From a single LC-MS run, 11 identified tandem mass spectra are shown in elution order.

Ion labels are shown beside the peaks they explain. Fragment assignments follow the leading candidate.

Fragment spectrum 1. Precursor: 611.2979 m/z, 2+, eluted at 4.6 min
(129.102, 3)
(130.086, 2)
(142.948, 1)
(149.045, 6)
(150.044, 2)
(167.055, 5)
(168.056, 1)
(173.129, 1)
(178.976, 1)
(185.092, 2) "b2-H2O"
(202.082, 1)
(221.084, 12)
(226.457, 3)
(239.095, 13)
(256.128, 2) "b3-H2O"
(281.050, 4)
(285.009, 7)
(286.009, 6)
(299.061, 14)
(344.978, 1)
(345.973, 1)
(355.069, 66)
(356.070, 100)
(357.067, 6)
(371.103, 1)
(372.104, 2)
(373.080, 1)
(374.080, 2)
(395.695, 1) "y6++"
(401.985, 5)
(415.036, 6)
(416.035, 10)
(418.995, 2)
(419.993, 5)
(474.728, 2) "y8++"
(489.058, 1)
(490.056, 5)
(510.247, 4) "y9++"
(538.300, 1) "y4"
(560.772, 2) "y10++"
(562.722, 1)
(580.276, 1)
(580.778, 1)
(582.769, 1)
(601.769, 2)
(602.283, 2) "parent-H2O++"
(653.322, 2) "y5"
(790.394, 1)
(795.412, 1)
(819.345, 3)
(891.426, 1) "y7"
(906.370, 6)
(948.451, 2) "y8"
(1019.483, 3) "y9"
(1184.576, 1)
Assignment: TTAGTHDYVTR, 90%
Calculated mass: 1220.5786 Da | Mass error: +2.2 ppm

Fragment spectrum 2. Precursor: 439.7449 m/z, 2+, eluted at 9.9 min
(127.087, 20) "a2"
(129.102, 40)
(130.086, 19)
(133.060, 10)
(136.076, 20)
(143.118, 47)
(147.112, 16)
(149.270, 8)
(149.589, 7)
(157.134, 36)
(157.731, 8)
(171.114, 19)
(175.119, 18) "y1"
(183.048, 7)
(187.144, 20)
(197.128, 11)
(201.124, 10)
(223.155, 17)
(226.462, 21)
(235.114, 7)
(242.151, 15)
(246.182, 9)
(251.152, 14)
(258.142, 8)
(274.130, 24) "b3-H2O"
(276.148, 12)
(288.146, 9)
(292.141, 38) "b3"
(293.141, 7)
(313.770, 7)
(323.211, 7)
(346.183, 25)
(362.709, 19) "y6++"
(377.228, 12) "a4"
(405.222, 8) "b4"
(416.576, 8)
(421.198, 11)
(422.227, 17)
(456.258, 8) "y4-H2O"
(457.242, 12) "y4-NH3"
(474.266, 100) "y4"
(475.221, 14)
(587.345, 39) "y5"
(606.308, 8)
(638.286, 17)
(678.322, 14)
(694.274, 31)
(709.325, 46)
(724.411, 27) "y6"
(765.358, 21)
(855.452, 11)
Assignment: GPHIPTTR, 95%
Calculated mass: 877.4770 Da | Mass error: -2.0 ppm

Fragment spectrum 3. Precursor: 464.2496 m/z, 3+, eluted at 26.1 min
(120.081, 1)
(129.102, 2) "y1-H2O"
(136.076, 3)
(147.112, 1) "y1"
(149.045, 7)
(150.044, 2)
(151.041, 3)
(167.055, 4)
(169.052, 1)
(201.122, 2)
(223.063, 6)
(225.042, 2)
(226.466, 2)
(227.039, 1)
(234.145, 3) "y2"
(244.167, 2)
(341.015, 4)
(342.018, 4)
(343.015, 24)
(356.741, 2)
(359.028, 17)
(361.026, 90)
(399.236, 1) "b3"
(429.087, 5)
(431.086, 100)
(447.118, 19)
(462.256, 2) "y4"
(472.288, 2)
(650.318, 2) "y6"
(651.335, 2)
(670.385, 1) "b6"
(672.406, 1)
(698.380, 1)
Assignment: LRELTGAGMLDSK, 90%
Calculated mass: 1389.7286 Da | Mass error: -1.2 ppm

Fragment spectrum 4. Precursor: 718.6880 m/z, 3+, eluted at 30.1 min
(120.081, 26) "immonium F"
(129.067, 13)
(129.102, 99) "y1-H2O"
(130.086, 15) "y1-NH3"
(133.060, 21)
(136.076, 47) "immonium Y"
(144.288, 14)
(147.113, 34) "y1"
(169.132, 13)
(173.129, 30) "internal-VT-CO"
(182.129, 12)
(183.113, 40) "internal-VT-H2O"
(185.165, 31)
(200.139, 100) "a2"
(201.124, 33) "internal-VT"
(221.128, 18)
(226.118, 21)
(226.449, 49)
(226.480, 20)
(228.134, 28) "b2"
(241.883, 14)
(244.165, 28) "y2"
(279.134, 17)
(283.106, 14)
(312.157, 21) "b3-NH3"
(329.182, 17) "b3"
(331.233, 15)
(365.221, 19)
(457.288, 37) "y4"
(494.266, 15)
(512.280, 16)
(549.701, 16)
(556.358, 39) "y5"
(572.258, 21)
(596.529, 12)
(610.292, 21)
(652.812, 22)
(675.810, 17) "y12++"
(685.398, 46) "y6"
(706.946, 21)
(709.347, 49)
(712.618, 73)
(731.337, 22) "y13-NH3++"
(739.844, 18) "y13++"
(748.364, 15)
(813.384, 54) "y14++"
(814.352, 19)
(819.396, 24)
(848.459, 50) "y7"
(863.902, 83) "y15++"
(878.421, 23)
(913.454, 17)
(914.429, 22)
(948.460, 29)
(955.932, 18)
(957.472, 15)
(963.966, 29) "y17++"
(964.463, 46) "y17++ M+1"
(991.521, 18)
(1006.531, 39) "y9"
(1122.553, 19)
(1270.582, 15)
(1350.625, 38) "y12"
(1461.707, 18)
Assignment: QVTVTFQNDDGTYEVGRPK, 99%
Calculated mass: 2153.0389 Da | Mass error: +1.5 ppm

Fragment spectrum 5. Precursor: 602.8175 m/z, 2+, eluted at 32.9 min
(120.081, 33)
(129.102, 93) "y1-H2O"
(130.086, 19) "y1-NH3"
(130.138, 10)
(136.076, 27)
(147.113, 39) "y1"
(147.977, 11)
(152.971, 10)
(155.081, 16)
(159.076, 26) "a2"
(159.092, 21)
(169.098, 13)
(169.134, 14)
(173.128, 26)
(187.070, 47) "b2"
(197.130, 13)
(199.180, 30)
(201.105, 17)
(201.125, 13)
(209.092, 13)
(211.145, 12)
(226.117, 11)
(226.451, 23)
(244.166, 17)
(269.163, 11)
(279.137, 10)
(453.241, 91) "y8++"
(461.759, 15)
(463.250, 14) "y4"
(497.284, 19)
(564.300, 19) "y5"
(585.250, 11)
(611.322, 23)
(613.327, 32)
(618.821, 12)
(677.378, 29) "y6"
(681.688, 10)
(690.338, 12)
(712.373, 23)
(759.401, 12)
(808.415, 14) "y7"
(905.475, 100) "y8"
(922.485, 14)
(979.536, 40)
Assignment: DALPMLTSTQK, 99%
Calculated mass: 1203.6169 Da | Mass error: +2.9 ppm

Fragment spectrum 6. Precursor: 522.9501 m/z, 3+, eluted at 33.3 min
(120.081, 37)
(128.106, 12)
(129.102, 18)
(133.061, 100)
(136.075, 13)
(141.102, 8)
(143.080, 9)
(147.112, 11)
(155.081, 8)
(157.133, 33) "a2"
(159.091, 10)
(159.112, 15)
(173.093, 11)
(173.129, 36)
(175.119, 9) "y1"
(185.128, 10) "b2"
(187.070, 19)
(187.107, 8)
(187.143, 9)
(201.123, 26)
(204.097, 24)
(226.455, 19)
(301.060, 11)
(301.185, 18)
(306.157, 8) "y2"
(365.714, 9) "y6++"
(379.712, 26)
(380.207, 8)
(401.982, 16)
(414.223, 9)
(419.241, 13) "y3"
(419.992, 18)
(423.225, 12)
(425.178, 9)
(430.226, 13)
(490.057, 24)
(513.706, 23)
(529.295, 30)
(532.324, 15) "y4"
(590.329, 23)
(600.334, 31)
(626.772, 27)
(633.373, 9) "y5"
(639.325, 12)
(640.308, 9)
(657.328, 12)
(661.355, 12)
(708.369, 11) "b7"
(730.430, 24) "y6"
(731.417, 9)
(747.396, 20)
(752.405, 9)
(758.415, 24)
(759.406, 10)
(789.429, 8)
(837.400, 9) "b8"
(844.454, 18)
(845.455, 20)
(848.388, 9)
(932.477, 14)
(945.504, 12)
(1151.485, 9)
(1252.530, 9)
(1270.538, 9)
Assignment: ALTGHEVEPTLIMR, 90%
Calculated mass: 1565.8236 Da | Mass error: +3.1 ppm

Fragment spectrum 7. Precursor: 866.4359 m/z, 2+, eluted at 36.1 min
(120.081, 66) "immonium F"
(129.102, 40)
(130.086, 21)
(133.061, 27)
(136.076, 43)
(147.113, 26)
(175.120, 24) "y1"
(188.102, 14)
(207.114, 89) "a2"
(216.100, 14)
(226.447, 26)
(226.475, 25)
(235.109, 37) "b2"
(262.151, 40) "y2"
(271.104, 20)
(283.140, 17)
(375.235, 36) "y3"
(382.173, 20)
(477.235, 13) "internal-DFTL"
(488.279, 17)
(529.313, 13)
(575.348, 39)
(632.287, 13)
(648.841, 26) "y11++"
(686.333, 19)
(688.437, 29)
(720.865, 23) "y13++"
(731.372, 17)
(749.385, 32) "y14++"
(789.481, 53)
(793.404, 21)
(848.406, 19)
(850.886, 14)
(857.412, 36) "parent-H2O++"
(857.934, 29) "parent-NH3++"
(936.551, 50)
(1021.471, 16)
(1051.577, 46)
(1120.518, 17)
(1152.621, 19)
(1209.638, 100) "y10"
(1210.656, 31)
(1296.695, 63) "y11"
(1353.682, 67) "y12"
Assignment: FSGSGSETDFTLKISR, 90%
Calculated mass: 1730.8475 Da | Mass error: +5.6 ppm

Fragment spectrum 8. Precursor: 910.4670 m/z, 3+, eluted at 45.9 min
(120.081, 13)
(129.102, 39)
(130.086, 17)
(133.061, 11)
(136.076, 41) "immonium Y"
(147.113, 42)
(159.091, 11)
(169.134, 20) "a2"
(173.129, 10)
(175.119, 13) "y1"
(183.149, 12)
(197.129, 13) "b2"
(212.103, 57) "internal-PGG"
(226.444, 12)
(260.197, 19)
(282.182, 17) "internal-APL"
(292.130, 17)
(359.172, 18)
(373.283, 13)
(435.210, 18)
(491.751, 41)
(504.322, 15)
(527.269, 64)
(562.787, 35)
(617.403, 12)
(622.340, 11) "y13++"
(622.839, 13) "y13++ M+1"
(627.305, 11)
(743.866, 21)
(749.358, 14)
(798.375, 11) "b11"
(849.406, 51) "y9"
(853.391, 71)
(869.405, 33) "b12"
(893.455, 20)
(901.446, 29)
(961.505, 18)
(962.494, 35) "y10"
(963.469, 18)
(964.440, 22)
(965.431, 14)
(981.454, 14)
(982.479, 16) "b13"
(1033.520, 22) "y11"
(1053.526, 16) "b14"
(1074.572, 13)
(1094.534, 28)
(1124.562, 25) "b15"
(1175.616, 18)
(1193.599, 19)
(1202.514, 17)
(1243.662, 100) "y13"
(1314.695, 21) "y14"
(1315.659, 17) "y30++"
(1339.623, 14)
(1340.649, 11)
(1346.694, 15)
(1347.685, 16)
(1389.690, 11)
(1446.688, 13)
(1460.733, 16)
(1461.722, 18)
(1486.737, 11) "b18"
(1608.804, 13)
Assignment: VPGGSGGGSAAALAAYQAPLAIGSDTGGSIR, 90%
Calculated mass: 2728.3780 Da | Mass error: +0.4 ppm

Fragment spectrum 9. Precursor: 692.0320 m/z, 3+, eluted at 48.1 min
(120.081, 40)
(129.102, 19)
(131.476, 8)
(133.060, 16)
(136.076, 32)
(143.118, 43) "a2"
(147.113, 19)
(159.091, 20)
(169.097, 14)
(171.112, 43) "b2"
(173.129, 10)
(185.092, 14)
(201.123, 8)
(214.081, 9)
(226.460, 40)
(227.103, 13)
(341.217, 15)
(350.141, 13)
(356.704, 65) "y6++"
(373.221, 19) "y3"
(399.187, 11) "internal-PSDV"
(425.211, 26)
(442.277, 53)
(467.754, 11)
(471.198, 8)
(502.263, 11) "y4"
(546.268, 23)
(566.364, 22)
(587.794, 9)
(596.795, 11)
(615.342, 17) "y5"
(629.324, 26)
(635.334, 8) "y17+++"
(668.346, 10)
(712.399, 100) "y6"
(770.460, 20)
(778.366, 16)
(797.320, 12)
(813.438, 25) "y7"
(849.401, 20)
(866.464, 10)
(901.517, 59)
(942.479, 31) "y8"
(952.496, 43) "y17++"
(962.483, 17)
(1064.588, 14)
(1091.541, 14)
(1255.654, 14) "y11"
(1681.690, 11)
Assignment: VAPSDVLHEALETPLETPR, 90%
Calculated mass: 2073.0742 Da | Mass error: -0.0 ppm

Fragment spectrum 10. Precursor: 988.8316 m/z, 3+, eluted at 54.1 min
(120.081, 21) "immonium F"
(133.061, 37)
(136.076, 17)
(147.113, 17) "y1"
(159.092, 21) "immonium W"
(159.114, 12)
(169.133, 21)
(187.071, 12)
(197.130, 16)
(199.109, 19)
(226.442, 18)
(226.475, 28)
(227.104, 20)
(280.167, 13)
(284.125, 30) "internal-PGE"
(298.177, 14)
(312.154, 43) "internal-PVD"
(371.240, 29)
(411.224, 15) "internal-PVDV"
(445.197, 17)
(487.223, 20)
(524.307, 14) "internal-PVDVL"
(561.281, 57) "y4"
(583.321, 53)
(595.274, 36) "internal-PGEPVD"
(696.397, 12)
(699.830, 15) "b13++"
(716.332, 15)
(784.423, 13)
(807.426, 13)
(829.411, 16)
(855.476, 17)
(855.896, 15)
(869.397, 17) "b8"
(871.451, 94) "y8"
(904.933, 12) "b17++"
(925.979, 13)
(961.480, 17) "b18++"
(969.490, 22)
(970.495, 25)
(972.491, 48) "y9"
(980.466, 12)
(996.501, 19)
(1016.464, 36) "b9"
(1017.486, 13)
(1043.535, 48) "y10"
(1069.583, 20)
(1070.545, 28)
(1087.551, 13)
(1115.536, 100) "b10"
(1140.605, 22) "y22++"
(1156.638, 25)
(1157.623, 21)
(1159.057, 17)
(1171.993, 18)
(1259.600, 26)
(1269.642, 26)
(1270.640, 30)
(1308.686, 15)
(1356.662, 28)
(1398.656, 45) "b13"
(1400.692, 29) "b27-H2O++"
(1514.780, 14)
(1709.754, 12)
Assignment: FMHPGDALFVPGEPVDVLATPAAAPWMK, 90%
Calculated mass: 2963.4714 Da | Mass error: +0.5 ppm

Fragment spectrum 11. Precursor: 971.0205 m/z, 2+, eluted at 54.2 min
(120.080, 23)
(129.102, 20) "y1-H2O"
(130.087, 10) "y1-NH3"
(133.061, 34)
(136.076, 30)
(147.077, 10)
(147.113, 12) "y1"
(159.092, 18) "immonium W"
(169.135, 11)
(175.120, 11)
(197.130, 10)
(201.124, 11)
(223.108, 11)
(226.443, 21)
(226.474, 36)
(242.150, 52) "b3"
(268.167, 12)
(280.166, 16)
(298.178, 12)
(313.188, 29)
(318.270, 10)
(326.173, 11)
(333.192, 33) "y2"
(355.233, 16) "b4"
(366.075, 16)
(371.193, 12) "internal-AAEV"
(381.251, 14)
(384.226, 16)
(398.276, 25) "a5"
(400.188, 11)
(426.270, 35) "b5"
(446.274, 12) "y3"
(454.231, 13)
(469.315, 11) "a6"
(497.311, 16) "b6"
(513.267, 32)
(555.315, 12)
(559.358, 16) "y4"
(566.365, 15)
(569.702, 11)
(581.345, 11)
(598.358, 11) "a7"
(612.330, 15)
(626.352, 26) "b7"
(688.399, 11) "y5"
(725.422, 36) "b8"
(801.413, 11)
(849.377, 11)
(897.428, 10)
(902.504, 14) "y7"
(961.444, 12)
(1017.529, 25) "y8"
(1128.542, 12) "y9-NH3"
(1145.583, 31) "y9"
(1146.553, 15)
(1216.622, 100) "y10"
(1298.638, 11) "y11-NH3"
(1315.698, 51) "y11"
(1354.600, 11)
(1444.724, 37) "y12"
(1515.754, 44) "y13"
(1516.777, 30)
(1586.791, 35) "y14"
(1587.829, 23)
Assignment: AGLLAAEVAQDDVELLWK, 99%
Calculated mass: 1940.0255 Da | Mass error: +0.5 ppm

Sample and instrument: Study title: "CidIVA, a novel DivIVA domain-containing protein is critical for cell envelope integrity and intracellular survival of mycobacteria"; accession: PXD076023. Sample conditions: organism: Mycobacterium smegmatis; material: cell lysate immunoprecipitate; treatment: anti-FLAG pull-down; time: 12 h growth. Digestion enzyme: trypsin. Instrument = orbitrap; fragmentation = HCD.